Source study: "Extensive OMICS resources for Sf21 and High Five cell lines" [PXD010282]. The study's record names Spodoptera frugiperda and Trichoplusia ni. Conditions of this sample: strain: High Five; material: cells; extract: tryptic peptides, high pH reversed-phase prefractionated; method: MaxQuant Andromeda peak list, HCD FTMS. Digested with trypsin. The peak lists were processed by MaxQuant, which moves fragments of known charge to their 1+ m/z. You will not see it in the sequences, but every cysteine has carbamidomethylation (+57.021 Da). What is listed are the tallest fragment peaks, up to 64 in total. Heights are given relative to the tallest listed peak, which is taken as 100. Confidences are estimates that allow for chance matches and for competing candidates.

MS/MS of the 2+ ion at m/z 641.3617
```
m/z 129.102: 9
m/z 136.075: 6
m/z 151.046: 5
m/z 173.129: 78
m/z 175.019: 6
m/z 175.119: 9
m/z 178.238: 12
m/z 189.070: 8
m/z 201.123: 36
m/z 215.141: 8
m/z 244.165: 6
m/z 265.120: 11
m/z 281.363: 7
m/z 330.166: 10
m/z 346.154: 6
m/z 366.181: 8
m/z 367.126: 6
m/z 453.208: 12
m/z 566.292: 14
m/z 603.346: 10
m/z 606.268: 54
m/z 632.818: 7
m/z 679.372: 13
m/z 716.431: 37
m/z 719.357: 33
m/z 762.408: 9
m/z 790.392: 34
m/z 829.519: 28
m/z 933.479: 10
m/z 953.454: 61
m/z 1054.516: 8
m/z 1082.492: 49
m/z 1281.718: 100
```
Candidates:
1. SLDHLITLNQK - fairly confident, 90%
Modified residues: none | Calculated monoisotopic mass: 1280.7089 Da | Matched intensity: 49% | Cleavages seen: 4 of 10 | Protein's organism: Trichoplusia ni
Assigned peaks: {"129.102": "y1-H2O", "173.129": "a2", "201.123": "b2", "453.208": "b4", "566.292": "b5", "603.346": "y5", "679.372": "b6", "716.431": "y6", "762.408": "b7-H2O", "829.519": "y7", "1281.718": "precursor"}